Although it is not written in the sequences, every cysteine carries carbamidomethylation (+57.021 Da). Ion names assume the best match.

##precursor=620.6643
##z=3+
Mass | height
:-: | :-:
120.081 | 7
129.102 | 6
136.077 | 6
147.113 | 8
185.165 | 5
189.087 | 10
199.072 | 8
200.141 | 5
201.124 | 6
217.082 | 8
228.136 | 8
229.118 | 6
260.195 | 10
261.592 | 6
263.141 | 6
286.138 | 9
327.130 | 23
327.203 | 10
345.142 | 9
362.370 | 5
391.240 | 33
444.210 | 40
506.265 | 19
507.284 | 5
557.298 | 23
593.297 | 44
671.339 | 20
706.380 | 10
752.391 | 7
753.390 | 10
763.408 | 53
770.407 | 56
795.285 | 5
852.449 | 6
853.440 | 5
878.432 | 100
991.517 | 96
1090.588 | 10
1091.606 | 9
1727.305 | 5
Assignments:
147.113 → y1 +K
260.195 → y2 +L
391.240 → y3 +M
506.265 → y4 +N[+0.9840]
593.297 → y5 +S
706.380 → y6 +L
763.408 → y7 +G
878.432 → y8 +D
991.517 → y9 +L
1090.588 → y10 +V
217.082 → b2 +DT
345.142 → b3 +Q
444.210 → b4 +V
557.298 → b5 +I
671.339 → b6 +N
770.407 → b7 +V
129.102 → y1-H2O
199.072 → b2-H2O
327.130 → b3-H2O
752.391 → b7-H2O
753.390 → b7-NH3
852.449 → b8-NH3
189.087 → a2
200.141 → internal QV-CO
201.124 → internal LS
228.136 → internal QV
229.118 → internal LD
286.138 → internal LDG
327.203 → internal VIN
Proposed peptides:
#1 DTQVINVVLDGLSN[+0.9840]MLK, secure
Molecular formula: C80H138N20O28S
Bond coverage: 15 of 16
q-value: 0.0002
Precursor neutral mass: 1858.971 Da
Residues whose order the peaks leave open: D1-T2

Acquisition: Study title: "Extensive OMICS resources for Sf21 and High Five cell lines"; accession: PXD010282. Species listed for the study: Spodoptera frugiperda and Trichoplusia ni. The sample: strain: High Five; material: cells; extract: tryptic peptides, high pH reversed-phase prefractionated; method: MaxQuant Andromeda peak list, HCD FTMS. The protein sample was treated with trypsin for digestion. The software merged each recognised isotope cluster into one peak at charge 1.